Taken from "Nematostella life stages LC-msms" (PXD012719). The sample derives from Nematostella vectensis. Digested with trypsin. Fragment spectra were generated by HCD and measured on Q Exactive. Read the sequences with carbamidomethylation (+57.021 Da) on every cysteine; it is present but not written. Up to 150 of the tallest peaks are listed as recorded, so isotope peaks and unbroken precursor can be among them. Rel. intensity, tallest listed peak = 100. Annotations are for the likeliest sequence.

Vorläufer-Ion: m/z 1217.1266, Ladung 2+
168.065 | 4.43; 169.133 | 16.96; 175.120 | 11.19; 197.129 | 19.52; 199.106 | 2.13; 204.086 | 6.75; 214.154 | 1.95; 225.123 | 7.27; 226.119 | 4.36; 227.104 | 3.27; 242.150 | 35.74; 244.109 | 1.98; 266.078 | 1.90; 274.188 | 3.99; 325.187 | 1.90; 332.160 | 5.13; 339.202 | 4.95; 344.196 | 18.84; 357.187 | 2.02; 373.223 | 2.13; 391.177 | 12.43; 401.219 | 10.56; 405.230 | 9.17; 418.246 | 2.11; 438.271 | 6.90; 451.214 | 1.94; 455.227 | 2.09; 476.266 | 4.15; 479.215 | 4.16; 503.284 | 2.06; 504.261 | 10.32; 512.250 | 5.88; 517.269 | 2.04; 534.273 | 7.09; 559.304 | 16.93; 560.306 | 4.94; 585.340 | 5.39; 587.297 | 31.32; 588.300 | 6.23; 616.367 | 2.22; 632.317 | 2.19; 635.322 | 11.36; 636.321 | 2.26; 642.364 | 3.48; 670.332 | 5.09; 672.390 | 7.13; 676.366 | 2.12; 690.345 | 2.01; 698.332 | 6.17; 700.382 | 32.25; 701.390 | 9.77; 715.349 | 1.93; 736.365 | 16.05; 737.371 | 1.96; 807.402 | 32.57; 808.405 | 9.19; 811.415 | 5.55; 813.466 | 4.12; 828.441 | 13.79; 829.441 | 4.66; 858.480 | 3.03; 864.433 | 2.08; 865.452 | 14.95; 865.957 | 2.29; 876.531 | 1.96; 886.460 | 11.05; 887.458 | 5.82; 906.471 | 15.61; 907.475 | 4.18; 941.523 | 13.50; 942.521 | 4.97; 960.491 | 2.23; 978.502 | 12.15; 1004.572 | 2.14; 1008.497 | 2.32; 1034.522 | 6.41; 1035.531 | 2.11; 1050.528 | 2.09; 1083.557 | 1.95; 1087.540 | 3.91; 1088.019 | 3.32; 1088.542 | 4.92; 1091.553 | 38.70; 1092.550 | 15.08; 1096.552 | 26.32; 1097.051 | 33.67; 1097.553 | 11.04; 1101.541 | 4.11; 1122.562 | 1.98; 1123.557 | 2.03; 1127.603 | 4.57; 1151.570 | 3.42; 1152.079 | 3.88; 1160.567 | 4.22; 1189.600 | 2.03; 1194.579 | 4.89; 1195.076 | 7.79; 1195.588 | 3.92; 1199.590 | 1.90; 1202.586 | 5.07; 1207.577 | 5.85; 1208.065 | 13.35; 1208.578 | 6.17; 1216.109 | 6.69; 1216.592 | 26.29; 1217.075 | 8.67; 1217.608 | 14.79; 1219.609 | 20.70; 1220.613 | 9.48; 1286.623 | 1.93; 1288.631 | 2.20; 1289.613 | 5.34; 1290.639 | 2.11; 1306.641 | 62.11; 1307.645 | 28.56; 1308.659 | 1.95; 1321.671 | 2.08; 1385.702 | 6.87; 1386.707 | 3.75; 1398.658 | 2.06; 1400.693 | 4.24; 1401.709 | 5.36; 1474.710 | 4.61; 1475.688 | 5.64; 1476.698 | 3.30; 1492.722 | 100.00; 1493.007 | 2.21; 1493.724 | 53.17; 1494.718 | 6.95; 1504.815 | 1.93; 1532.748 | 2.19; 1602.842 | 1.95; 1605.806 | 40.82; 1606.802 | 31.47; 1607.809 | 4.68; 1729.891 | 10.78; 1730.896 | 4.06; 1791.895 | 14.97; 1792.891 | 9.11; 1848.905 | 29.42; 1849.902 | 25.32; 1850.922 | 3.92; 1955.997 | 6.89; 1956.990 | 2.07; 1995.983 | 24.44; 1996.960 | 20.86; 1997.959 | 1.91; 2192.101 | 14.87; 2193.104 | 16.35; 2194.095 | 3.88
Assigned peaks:
y1 +R: 175.120
y2 +V: 274.188
y3 +M: 405.230
y4 +E: 534.273
y5 +T: 635.322
y6 +T: 736.365
y7 +A: 807.402
y8 +V: 906.471
y9 +Q: 1034.522
y10 +G: 1091.553
y11 +Q: 1219.609
y12 +S: 1306.641
y13 +W: 1492.722
y14 +I: 1605.806
y15 +W: 1791.895
y16 +G: 1848.905
y17 +F: 1995.983
y19 +PV: 2192.101
y19²⁺: 1096.552
b2 +IQ: 242.150
b3 +P: 339.202
b4 +V: 438.271
b5 +F: 585.340
b6 +G: 642.364
b7 +W: 828.441
b8 +I: 941.523
b9 +W: 1127.603
y11-NH3: 1202.586
y12-H2O: 1288.631
y12-NH3: 1289.613
y13-H2O: 1474.710
y13-NH3: 1475.688
y19-H2O²⁺: 1087.540
y20-H2O²⁺: 1151.570
b2-NH3: 225.123
b7-NH3: 811.415
a2: 214.154
internal PV-CO: 169.133
internal PV: 197.129
internal QP: 226.119
internal GW: 244.109
internal QPV: 325.187
internal PVF: 344.196
internal FGW: 391.177
internal PVFG: 401.219
internal FGWI: 504.261
internal PVFGW: 587.297
internal PVFGWI: 700.382
internal PVFGW iso1: 588.300
y5 iso1: 636.321
internal PVFGWI iso1: 701.390
y6 iso1: 737.371
y7 iso1: 808.405
b7 iso1: 829.441
y8 iso1: 907.475
b8 iso1: 942.521
y9 iso1: 1035.531
y10 iso1: 1092.550
y19²⁺ iso1: 1097.051
y19²⁺ iso2: 1097.553
y20-H2O²⁺ iso1: 1152.079
y11 iso1: 1220.613
y12 iso1: 1307.645
y12 iso2: 1308.659
y13-NH3 iso1: 1476.698
y13 iso1: 1493.724
y13 iso2: 1494.718
y14 iso1: 1606.802
y14 iso2: 1607.809
y15 iso1: 1792.891
y16 iso1: 1849.902
y19 iso1: 2193.104
y19 iso2: 2194.095
Candidate: IQPVFGWIWSQGQVATTEMVR
Est. probability: 99%
PTMs: none | Monoisotopic mass: 2432.2311 Da | Precursor error: +3.1 ppm | Share of listed intensity explained: 74% | Backbone bonds with an ion: 19 of 20 | Organism: Nematostella vectensis | Measured neutral mass: 2432.239 Da | Order taken from the database: I1-Q2